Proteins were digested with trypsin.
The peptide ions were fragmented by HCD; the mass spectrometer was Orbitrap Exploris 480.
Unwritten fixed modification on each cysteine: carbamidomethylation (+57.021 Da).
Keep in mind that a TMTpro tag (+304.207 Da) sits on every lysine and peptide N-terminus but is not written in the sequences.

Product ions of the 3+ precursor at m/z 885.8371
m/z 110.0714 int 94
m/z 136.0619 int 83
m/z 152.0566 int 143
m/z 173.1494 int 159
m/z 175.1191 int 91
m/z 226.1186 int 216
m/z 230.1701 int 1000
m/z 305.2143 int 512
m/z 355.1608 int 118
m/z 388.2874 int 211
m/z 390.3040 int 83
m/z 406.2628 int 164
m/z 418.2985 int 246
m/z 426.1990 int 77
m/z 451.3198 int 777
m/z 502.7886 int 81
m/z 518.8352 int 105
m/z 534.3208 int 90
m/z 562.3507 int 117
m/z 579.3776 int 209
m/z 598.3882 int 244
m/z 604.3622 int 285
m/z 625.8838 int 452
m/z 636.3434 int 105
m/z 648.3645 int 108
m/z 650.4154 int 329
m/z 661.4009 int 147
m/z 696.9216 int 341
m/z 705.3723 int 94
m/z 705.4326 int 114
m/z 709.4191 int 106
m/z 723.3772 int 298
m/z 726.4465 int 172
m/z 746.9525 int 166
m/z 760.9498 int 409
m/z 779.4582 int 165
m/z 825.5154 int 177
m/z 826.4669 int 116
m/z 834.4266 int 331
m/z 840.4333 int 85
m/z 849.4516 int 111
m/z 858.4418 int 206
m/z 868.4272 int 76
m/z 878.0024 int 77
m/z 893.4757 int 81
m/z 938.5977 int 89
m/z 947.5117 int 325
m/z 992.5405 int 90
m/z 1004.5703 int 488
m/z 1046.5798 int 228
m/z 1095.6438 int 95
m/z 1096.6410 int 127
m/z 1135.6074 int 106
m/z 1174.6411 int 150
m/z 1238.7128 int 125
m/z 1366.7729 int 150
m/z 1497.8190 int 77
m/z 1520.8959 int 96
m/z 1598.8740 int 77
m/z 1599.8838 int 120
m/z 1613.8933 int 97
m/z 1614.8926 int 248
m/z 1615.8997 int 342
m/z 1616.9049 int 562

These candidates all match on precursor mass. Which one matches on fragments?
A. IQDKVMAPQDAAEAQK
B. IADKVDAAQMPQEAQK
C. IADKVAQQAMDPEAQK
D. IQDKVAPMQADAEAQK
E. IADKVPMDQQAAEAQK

B
Match counts for b and y ions: 5 for A, 16 for B, 7 for C, 5 for D and 7 for E.

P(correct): 99%
Assignments: 451.3198 is y1 | 579.3776 is y2 | 650.4154 is y3 | 779.4582 is y4 | 1004.5703 is y6 | 502.7886 is y6(2+) | 1135.6074 is y7 | 418.2985 is b1 | 604.3622 is b3 | 518.8352 is b4(2+) | 625.8838 is b6(2+) | 661.4009 is b7(2+) | 696.9216 is b8(2+) | 1520.8959 is b9 | 760.9498 is b9(2+) | 826.4669 is b10(2+) | 562.3507 is y2-NH3 | 390.3040 is a1 | 355.1608 is PQE internal | 426.1990 is PQEA internal | 305.2143 is cleaved tag